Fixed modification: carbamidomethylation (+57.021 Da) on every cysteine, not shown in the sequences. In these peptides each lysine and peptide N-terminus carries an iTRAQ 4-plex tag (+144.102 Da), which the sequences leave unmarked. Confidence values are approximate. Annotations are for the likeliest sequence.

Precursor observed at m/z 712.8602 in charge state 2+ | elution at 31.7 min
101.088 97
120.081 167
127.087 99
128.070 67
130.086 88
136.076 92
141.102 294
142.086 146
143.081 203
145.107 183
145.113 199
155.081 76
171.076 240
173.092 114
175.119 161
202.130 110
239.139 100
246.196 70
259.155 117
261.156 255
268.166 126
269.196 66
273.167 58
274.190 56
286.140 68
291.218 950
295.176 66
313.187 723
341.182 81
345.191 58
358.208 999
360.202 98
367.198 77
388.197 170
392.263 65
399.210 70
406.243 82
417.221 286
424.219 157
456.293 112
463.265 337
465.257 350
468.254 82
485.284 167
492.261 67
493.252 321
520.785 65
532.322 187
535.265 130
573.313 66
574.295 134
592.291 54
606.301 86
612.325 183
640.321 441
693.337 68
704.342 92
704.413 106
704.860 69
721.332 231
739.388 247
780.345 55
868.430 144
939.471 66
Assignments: y(1) at 291.218, y(3) at 463.265, b(5) at 721.332, b(2) at 388.197, Imm-F at 120.081, y(4)-NH3 at 574.295, b(3) at 535.265, b(1) at 259.155, y(5) at 704.413, a(2) at 360.202, y(2) at 406.243, a(5) at 693.337, y(4)-H2O at 573.313, y(1)-NH3 at 274.190, b(4) at 592.291
Best match: NEFGEIQGDK, probability 99%
Mods: only the fixed ones
Chemical formula: C56[13C]6H97N15[15N]2O21
Monoisotopic mass: 1423.7187 Da
Intensity explained: 25%
Protein match: Protein-glutamine gamma-glutamyltransferase 2 (TGM2, P21980)
Organism: Homo sapiens
Order not fixed by the main ion series: I6-Q7

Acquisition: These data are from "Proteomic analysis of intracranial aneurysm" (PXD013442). The analysed material came from Homo sapiens. Protein digestion was performed with trypsin. MS/MS on LTQ Orbitrap, fragmentation by HCD.